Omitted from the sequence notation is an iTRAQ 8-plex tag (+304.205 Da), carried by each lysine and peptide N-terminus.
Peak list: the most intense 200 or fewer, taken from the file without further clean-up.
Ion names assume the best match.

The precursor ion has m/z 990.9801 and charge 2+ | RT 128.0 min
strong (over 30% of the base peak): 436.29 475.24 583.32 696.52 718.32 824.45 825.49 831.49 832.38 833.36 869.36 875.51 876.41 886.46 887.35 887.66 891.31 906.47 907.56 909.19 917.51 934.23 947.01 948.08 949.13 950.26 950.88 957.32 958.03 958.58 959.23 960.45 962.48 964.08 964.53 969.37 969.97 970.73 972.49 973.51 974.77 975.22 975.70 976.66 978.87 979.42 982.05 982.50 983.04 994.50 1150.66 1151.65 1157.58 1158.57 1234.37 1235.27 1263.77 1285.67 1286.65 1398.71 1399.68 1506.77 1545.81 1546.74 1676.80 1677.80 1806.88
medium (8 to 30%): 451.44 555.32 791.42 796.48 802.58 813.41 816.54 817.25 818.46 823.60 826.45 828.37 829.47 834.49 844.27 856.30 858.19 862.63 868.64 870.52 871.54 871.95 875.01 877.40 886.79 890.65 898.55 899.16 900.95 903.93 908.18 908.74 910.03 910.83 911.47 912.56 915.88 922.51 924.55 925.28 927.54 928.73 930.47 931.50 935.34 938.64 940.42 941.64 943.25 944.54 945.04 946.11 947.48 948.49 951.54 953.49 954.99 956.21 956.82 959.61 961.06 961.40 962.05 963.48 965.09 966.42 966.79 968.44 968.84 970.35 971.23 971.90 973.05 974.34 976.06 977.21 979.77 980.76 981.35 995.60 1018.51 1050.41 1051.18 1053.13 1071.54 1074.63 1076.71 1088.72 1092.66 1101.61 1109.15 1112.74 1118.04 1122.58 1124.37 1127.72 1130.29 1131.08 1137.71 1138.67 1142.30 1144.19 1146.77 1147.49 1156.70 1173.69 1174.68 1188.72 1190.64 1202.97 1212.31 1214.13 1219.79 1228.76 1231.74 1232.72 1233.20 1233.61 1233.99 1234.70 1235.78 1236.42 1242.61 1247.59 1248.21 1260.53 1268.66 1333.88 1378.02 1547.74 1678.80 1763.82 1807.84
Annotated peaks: {"475.24": "y4", "718.32": "y6", "831.49": "y7", "994.50": "y8", "1157.58": "y9", "1285.67": "y10", "1398.71": "y11", "1545.81": "y12", "436.29": "b1", "583.32": "b2", "696.52": "b3", "824.45": "b4", "1150.66": "b6", "1263.77": "b7", "1506.77": "b9", "1806.88": "b12", "813.41": "y7-H2O", "1268.66": "y10-NH3", "555.32": "a2", "796.48": "a4", "982.05": "precursor-H2O(2+)", "825.49": "b4 iso1", "995.60": "y8 iso1", "1158.57": "y9 iso1", "1286.65": "y10 iso1", "1546.74": "y12 iso1", "1807.84": "b12 iso1"}
Candidate: MFLQYYLNEQGDR
Match confidence: 0.99
Elemental formula: C82[13C]7H133N22[15N]O26S | Bonds covered: 9 of 12 | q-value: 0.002 | Observed mass: 1979.946 Da | Stretches of unproven order: N8-E9, Q10-D12

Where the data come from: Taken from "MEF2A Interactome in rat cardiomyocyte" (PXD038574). Sample from Rattus norvegicus. Conditions of this sample: strain: Sprague Dawley; material: primary neonatal cardiomyocytes; treatment: anti-Flag immunoprecipitation; medium: DMEM/F12 with 10% fetal bovine serum; mixed conditions: 3 Flag-MEF2A transfected and 3 non-transfected control IPs. Cleavage enzyme: trypsin. Spectra were recorded on Orbitrap Fusion using CID fragmentation. MS2 resolution: low (0.5 m/z tolerance).